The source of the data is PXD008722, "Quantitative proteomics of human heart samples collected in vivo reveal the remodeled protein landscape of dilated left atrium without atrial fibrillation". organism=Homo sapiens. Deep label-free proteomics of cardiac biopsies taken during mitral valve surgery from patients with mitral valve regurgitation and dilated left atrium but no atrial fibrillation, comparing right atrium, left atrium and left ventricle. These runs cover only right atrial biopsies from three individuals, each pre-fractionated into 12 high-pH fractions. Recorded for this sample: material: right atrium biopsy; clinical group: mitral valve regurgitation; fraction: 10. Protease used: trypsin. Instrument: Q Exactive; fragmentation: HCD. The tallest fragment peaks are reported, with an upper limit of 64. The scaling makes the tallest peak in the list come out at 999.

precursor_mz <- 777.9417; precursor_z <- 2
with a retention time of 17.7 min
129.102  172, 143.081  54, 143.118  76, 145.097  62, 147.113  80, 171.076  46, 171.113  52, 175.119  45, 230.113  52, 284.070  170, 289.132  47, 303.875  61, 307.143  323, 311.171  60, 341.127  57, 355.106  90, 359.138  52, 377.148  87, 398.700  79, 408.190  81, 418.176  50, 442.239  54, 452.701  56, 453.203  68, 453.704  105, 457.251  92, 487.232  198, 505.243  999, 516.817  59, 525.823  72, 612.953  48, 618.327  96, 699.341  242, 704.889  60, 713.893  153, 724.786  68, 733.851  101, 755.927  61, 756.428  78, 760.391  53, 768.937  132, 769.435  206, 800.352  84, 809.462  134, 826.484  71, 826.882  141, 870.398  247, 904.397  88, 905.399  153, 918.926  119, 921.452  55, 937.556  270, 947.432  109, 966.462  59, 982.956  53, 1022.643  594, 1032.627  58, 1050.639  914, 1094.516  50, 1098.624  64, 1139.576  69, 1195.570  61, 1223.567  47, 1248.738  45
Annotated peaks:
| m/z | ion |
|---|---|
| 147.113 | y1 +K |
| 307.143 | y2 +C(cam) |
| 408.190 | y3 +T |
| 505.243 | y4 +P |
| 618.327 | y5 +I |
| 1098.624 | y10 |
| 230.113 | b2 +TQ |
| 457.251 | b4 +AR |
| 809.462 | b8 |
| 937.556 | b9 +K |
| 1050.639 | b10 +I |
| 525.823 | b10^2 |
| 1248.738 | b12 +PT |
| 704.889 | b13^2 +C(cam) |
| 129.102 | y1-H2O |
| 289.132 | y2-H2O |
| 487.232 | y4-H2O |
| 1032.627 | b10-H2O |
| 516.817 | b10-H2O^2 |
| 1022.643 | a10 |
| 768.937 | precursor-H2O^2 |
| 769.435 | precursor-NH3^2 |
| 341.127 | int. PTC(cam)-H2O |
| 359.138 | int. PTC(cam) |
Best candidate: TQARPVGVKIPTC(cam)K, probability 99%
Modifications: carbamidomethylation on C13; Theoretical neutral mass: 1553.8712 Da; Mass error: -1.5 ppm; Explained intensity: 59%; Backbone bonds with an ion: 8 of 13; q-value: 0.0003; Protein: Activator of 90 kDa heat shock protein ATPase homolog 1 (AHSA1, O95433); Position in protein: 195-208; Precursor neutral mass: 1553.869 Da